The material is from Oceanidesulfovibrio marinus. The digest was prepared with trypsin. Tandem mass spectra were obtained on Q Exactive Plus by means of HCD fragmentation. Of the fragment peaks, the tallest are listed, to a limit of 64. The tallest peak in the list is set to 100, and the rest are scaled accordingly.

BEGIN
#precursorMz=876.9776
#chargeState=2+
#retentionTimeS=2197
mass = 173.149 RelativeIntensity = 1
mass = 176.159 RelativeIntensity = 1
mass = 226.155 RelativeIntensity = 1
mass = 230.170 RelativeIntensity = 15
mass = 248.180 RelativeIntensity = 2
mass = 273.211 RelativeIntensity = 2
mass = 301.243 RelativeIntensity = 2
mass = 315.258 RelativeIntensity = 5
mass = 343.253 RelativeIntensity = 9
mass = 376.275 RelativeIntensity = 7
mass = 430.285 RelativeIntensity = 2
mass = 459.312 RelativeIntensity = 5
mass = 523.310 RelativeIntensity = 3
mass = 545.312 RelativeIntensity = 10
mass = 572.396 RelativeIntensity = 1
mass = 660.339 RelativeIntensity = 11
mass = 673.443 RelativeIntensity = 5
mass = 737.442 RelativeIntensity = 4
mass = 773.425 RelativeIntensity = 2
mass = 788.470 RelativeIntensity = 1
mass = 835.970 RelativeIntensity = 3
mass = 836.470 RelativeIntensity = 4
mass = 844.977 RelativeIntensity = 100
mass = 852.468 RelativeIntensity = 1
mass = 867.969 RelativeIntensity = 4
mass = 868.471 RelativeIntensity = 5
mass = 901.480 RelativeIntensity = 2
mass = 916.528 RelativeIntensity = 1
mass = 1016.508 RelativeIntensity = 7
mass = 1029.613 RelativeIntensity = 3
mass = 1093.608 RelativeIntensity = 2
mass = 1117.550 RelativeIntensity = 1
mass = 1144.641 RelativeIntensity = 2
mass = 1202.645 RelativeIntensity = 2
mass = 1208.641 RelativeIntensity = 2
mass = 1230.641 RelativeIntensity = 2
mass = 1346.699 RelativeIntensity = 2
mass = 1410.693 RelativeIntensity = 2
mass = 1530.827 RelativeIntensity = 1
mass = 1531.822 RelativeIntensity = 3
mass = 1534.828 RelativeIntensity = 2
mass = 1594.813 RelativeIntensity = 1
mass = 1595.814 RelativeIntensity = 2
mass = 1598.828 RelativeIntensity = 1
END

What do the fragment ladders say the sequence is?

The precursor sits at m/z 876.9776 with charge 2+, so the neutral mass is 1751.941 Da.

The y series is read from the C-terminus and starts from water plus a proton (19.018):
y1 376.275: +357.257 = K(+229.16)
y2 523.310: +147.035 = M(+15.99)
y4 737.442: +214.132 = a gap consistent with L/I + T
y5 852.468: +115.026 = D
y7 1093.608: +241.140 = a gap consistent with L/I + Q
y8 1208.641: +115.033 = D
y10 1410.693: +202.052 = a gap consistent with D + S
What remains between the final y ion and the whole peptide (MH+)? 342.25 = L/I with the terminal +229.16

The b series goes from the N-terminus, and its starting value is a proton (1.007):
b1 343.253: +342.246 = L/I with the terminal +229.16
b2 430.285: +87.032 = S
b3 545.312: +115.027 = D
b4 660.339: +115.027 = D
b5 773.425: +113.086 = L/I
b6 901.480: +128.055 = Q
b7 1016.508: +115.028 = D
b8 1117.550: +101.042 = T
b9 1230.641: +113.091 = L/I
Delta mass, final b ion to full peptide (MH+ minus water): 504.30 = a gap consistent with K(+229.16) + M(+15.99)

This spectrum was matched to [TMT6plex]-ISDDLQDTIM[Oxidation]K[TMT6plex], which has a computed mass of 1751.938 Da. Note that the steps do not separate L from I.

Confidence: firm, 99%
Identified fragments: intact tag at 230.170, a1+ at 315.258, b1+ at 343.253, y1+ at 376.275, b2+ at 430.285, y2-CH4SO+ at 459.312, y2+ at 523.310, b3+ at 545.312, y3-CH4SO+ at 572.396, b4+ at 660.339, y4-CH4SO+ at 673.443, y4+ at 737.442, b5+ at 773.425, y5-CH4SO+ at 788.470, parent-CH4SO++ at 844.977, y5+ at 852.468, parent-H2O++ at 867.969, parent-H2O++ 13C at 868.471, b6+ at 901.480, y6-CH4SO+ at 916.528, b7+ at 1016.508, y7-CH4SO+ at 1029.613, y7+ at 1093.608, b8+ at 1117.550, y8-CH4SO+ at 1144.641, a9+ at 1202.645, y8+ at 1208.641, b9+ at 1230.641, y10-CH4SO+ at 1346.699, y10+ at 1410.693